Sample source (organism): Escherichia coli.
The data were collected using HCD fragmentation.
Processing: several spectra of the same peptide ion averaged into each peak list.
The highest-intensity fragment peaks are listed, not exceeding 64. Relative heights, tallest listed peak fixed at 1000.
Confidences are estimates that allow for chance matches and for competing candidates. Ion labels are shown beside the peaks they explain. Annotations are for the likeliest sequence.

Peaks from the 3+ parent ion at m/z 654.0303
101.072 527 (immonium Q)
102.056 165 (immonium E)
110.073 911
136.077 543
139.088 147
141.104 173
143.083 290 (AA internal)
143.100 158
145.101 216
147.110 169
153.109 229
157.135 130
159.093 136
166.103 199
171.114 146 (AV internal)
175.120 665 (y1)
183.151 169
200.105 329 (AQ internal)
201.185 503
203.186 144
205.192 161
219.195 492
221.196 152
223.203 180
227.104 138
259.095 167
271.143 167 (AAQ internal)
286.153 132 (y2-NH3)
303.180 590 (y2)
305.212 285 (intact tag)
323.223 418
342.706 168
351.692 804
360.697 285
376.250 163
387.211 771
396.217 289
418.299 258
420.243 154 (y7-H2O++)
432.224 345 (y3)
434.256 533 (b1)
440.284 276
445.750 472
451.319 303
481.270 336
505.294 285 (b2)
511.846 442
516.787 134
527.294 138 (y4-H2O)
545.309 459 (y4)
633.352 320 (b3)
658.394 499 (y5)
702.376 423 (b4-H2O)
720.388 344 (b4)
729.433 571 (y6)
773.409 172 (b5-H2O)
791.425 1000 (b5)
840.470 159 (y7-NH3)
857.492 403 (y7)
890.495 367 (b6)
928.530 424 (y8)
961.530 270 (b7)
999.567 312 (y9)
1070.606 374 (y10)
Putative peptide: [+304.2054]-EAQSAVAAAQALLEQR
Estimated probability: 99%
PTMs: an iTRAQ 8-plex tag on the N-terminus; Explained intensity: 51%; Backbone bonds with an ion: 15 of 15; Protein: Uncharacterized protein YhiI (yhiI, P37626); Protein positions: 96-111; Protein's organism: Escherichia coli; Order not fixed by the main ion series: none